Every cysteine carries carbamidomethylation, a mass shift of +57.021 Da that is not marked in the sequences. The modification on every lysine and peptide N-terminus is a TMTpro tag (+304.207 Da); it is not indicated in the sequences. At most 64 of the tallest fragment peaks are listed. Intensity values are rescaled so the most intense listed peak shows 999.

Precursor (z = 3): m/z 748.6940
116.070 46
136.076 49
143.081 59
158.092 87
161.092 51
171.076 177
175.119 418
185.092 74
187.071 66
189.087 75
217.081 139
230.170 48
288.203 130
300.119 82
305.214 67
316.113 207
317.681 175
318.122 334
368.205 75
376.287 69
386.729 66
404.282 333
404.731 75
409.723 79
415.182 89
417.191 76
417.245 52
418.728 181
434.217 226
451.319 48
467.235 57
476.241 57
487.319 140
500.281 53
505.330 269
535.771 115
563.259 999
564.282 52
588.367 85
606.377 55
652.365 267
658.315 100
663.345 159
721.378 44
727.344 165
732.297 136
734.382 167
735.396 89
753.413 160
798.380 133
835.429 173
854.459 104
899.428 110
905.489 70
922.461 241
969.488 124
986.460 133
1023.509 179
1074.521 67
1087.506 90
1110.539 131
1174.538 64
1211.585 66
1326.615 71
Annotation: {"175.119": "y1", "288.203": "y2", "417.245": "y3", "564.282": "y4", "727.344": "y5", "798.380": "y6", "899.428": "y7", "986.460": "y8", "1087.506": "y9", "1174.538": "y10", "404.282": "b1", "505.330": "b2", "652.365": "b3", "753.413": "b4", "854.459": "b5", "969.488": "b6", "158.092": "y1-NH3", "500.281": "y4-CH4SO", "663.345": "y5-CH4SO", "734.382": "y6-CH4SO", "835.429": "y7-CH4SO", "922.461": "y8-CH4SO", "1023.509": "y9-CH4SO", "1110.539": "y10-CH4SO", "1211.585": "y11-CH4SO", "1326.615": "y12-CH4SO", "487.319": "b2-H2O", "588.367": "b3-CH4SO", "735.396": "b4-H2O", "905.489": "b6-CH4SO", "376.287": "a1", "136.076": "Imm-Y", "305.214": "cleaved tag"}
Peptide call: VTM[Oxidation]TTDTSTSTAYM[Oxidation]ELR
Chance of being right: 0.99
Modified residues: oxidation on M3 and oxidation on M14 | Error: -0.9 ppm | Bond coverage: 16 of 16 | Species: Homo sapiens | Measured neutral mass: 2243.060 Da | Stretches of unproven order: none

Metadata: The sample material stems from Homo sapiens. The protease used was trypsin. Fragmentation: HCD; instrument: Orbitrap Exploris 480.